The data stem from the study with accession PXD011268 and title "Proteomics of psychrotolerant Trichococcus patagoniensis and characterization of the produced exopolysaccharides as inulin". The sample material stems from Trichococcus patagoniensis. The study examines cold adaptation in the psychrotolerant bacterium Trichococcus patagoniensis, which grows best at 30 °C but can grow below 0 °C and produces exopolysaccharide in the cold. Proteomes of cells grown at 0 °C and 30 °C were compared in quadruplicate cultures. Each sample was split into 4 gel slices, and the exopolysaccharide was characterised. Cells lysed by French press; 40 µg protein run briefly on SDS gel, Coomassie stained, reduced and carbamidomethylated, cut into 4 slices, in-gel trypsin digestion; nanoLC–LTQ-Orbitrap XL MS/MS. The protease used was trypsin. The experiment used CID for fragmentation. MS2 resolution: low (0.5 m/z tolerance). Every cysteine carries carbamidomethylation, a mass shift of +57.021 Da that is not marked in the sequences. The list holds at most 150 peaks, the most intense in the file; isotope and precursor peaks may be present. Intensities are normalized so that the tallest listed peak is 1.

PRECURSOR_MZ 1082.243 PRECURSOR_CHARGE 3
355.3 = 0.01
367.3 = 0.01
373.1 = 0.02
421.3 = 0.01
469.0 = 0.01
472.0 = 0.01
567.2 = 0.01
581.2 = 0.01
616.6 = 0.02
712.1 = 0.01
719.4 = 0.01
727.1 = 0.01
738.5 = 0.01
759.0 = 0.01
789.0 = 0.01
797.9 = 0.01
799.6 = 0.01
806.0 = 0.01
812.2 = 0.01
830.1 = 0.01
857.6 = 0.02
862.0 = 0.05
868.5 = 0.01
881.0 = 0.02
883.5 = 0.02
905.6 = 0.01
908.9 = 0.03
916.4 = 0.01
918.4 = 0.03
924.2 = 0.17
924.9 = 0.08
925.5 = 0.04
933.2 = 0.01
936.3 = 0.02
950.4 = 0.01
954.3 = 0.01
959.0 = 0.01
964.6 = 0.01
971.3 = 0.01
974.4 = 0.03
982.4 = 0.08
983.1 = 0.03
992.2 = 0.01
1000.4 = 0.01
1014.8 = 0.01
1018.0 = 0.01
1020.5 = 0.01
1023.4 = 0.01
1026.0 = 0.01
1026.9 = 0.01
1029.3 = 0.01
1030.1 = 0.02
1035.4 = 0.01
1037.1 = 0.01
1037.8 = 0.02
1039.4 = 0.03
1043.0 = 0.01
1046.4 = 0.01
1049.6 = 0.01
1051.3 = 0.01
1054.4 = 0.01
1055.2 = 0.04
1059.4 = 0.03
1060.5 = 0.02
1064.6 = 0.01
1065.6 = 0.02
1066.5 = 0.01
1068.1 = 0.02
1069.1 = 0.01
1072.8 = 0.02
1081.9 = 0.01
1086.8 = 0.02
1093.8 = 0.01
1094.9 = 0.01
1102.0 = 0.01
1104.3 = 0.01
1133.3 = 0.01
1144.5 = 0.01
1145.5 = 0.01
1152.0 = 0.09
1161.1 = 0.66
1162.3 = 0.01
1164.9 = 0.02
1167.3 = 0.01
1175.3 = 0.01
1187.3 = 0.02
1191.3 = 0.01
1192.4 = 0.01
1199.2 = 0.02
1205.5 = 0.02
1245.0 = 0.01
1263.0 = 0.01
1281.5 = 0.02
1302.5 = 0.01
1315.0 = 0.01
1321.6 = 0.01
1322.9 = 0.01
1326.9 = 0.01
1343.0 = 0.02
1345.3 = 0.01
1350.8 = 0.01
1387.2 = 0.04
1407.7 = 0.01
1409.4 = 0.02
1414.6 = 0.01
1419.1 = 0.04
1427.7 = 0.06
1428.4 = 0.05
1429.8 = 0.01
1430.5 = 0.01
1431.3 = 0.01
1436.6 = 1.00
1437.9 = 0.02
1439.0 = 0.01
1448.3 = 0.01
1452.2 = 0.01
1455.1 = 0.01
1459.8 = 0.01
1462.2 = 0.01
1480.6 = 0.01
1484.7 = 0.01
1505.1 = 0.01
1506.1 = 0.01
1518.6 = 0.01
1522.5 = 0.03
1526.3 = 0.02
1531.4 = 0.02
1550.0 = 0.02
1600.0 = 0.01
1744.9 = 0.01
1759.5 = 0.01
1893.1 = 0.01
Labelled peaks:
* 373.1 = y3
* 862.0 = b16 2+
* 924.2 = y9
* 924.9 = b27 3+
* 982.4 = b18 2+
* 1152.0 = b22-H2O 2+
* 1161.1 = b22 2+
* 1387.2 = b27 2+
* 1427.7 = b28-H2O 2+
* 1436.6 = b28 2+
* 1522.5 = y15
Sequences that fit:
  KALAMAFDKQAYADVVLQNGSVPANGLVPEK, probability 90%
Calculated monoisotopic mass: 3243.6962 Da
Explained intensity: 62%
Backbone bonds with an ion: 5 of 30
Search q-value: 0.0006
Organism: Trichococcus patagoniensis
Neutral mass: 3243.707 Da
Order not shown by the fragments: K1-V16, L17-Q18, N19-V22, P23-L27, P29-K31